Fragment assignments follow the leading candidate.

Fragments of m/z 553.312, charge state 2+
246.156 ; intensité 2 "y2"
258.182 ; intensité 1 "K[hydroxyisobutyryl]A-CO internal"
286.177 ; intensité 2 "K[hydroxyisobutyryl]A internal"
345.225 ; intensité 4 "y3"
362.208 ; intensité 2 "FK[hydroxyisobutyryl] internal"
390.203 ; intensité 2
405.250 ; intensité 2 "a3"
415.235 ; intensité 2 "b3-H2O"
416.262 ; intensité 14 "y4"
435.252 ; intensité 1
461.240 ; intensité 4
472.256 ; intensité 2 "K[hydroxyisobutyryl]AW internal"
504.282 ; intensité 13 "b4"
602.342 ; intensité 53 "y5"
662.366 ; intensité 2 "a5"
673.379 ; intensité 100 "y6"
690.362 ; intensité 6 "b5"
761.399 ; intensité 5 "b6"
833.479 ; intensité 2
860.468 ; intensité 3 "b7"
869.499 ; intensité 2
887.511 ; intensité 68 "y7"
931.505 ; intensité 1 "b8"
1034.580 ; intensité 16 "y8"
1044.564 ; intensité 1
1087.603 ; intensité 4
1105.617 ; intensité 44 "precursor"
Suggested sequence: AFK[hydroxyisobutyryl]AWAVAR (0.90)
Modified residues: hydroxyisobutyrylation on K3; Calculated monoisotopic mass: 1104.6080 Da; Intensity explained: 95%; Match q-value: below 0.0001; Order taken from the database: none

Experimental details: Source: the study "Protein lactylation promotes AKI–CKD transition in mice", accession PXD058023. Species of origin: Mus musculus. Sample details: material: kidney. Proteins were proteolysed with trypsin. The peptides were measured on timsTOF Pro. Fragments with a clear isotope pattern were recalculated as singly charged ions.